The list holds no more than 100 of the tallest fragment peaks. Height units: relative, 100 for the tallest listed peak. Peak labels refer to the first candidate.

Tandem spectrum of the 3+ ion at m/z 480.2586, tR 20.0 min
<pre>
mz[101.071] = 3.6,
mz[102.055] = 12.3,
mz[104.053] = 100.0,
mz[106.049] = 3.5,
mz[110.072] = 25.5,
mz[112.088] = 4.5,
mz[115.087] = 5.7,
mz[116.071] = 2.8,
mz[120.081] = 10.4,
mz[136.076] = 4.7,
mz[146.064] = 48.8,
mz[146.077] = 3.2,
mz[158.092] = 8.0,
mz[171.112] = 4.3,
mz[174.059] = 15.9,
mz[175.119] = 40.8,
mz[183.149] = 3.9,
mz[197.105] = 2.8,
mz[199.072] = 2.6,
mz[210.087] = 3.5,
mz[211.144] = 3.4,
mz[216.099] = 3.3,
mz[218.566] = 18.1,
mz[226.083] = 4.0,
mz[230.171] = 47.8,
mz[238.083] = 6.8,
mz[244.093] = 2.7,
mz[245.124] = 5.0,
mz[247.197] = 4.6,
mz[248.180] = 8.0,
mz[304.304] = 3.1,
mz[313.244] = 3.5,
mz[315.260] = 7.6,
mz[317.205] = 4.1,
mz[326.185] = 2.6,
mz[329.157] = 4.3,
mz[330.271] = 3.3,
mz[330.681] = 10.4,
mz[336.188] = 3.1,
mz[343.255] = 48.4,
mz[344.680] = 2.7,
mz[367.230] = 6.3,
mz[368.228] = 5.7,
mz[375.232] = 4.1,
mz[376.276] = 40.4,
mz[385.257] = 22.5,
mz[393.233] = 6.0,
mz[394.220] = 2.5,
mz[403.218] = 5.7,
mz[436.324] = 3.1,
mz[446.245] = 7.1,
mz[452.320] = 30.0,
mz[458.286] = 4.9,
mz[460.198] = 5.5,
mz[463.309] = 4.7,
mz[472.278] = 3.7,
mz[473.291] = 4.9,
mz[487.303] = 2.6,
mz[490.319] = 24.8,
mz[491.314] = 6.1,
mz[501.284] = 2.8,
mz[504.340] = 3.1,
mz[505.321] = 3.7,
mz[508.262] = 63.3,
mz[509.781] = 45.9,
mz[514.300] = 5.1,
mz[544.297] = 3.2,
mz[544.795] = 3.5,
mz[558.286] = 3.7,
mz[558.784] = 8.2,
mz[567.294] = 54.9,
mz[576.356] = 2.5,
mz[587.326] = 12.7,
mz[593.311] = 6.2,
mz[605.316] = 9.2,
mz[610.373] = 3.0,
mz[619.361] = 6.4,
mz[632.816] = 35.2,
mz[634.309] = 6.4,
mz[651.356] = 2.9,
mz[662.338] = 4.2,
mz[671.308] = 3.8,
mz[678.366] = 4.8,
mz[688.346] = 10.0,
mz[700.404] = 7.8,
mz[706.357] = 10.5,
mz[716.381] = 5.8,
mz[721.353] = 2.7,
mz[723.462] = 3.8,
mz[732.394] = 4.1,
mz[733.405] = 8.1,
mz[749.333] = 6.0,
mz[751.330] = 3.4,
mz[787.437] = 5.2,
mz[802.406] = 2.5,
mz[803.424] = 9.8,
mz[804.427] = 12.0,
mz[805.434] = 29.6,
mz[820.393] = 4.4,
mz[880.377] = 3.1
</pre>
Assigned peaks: y1+ 376.276; y2+ 490.319; y3+ 619.361; y4+ 733.405; b1+ 393.233; b2+ 508.262; b3+ 605.316; b4+ 706.357; y2-NH3+ 473.291; y4-NH3+ 716.381; b4-H2O+ 688.346; a4+ 678.366; Imm-E 102.055; Imm-Y 136.076; whole tag 230.171
Putative peptide: (tmt)-YDPTNENK(tmt)
Chance of being right: 99%
Calculated mass: 1437.7506 Da; Mass error: +2.4 ppm; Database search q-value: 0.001; Source protein: Neuroendocrine convertase 1 (Pcsk1, P28840); Protein's organism: Rattus norvegicus; Precursor neutral mass: 1437.754 Da

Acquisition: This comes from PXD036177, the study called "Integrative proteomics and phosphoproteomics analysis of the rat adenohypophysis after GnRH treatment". The sample was sourced from Rattus norvegicus. The sample: material: adenohypophysis; multiplexed conditions: negative control and GnRH (gonadorelin) treated. The proteins had been digested by trypsin. Fragment spectra were generated by HCD and measured on Q Exactive HF.